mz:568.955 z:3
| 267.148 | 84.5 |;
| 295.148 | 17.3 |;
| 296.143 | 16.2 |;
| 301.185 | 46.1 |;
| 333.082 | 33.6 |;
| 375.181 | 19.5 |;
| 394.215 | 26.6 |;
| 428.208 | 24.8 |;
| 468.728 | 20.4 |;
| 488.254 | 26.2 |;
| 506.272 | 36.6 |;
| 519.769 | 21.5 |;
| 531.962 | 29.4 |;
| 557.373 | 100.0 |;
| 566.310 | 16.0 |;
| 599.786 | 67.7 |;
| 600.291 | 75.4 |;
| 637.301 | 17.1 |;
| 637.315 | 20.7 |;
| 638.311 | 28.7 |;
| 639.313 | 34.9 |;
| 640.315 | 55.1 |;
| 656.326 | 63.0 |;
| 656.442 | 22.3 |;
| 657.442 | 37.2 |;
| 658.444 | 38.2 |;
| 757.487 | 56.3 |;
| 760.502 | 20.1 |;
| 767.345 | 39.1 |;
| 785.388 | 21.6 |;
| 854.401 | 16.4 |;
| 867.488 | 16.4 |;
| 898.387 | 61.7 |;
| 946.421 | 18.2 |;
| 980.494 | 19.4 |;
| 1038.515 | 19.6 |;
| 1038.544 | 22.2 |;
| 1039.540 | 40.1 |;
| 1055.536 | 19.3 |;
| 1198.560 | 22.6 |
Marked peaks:
301.19  y3
640.32  y6
1038.54  y10
519.77  y10(2+)
1198.56  y11
599.79  y11(2+)
656.33  y12(2+)
295.15  b2
394.22  b3
637.32  b11(2+)
267.15  a2
333.08  int C[Carbamidomethyl]GD
600.29  y11(2+)+i
Candidate: FFVLC[Carbamidomethyl]GDLIHAMPGK 0.99
Intensity explained: 41%; Bond coverage: 7 of 14; Protein's organism: Homo sapiens; Neutral mass: 1703.843 Da

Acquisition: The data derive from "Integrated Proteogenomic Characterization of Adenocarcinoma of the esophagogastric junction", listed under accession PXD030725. Taxonomy: Homo sapiens. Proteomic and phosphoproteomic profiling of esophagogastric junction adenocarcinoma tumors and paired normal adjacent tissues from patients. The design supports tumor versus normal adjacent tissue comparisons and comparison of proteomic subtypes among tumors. The sample: material: esophagogastric junction tissue. Proteins were cut into peptides with trypsin. MS/MS acquired on autoflex.